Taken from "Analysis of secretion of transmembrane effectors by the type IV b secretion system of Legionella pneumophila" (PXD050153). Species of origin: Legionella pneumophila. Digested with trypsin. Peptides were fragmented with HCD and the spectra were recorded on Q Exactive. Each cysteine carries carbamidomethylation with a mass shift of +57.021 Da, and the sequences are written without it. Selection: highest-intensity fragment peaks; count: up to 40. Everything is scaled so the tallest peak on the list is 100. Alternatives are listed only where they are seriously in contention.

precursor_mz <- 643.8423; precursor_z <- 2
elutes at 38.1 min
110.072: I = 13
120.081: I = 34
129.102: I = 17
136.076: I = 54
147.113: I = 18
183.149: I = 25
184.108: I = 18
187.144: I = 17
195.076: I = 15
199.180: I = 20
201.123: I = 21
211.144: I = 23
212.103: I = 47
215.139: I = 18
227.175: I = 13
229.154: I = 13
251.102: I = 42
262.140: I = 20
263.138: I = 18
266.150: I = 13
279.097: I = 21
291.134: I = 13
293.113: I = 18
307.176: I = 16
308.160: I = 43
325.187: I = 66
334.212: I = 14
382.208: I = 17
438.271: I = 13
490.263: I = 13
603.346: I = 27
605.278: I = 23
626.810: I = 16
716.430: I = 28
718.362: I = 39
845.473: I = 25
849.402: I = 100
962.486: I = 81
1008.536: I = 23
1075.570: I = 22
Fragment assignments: 147.11 y1 +K, 262.14 y2 +D, 605.28 y5 +DEV, 718.36 y6 +L, 849.40 y7 +M, 962.49 y8 +I, 1075.57 y9 +L, 212.10 b2 +NP, 325.19 b3 +L, 438.27 b4 +I, 129.10 y1-H2O, 195.08 b2-NH3, 307.18 b3-H2O, 308.16 b3-NH3, 184.11 a2, 183.15 PL-CO internal, 199.18 LI-CO internal, 211.14 PL internal, 227.18 LI internal
ID: NPLIMLDEVDK
Probability correct: 90%
PTMs: none | Mass error: +8.7 ppm | Explained intensity: 57% | Protein: Lon protease (lon, A0A128JGR0) | Species: Legionella pneumophila | Precursor neutral mass: 1285.670 Da
Another precursor seems to contribute: DYYELLEVSR/2 at m/z 643.82, with 279.10 b2, 490.26 y4, 603.35 y5, 716.43 y6, 845.47 y7, 1008.54 y8